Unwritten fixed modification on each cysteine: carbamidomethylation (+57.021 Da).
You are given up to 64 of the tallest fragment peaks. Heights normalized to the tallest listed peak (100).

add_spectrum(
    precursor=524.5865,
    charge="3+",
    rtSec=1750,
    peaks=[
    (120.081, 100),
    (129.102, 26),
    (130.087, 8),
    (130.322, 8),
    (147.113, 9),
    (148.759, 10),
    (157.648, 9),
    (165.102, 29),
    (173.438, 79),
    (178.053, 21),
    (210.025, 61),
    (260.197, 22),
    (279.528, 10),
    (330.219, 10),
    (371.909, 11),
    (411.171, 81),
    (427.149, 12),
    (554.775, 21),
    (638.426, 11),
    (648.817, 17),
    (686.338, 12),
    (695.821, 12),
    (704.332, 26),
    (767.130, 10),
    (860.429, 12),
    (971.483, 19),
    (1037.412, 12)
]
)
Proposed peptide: FQTSHSTQHEELK (very likely)
Precursor error: +0.1 ppm
Explained intensity: 34%
Bonds covered: 5 of 12
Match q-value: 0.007
Neutral mass: 1570.738 Da
Order taken from the database: F1-Q2, T3-S4, S6-E11
Assigned peaks:
- y1, 147.11
- y2, 260.20
- y8, 971.48
- y9 2+, 554.78
- y11 2+, 648.82
- y1-H2O, 129.10
- y1-NH3, 130.09
- F immonium, 120.08

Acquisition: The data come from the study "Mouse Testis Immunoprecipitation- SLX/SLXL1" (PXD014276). Sample organism: Mus musculus. Experimental condition: material: testis lysate; treatment: SLX/SLXL1 antibody immunoprecipitation. Protein cleavage by trypsin. MS/MS fragmentation: HCD.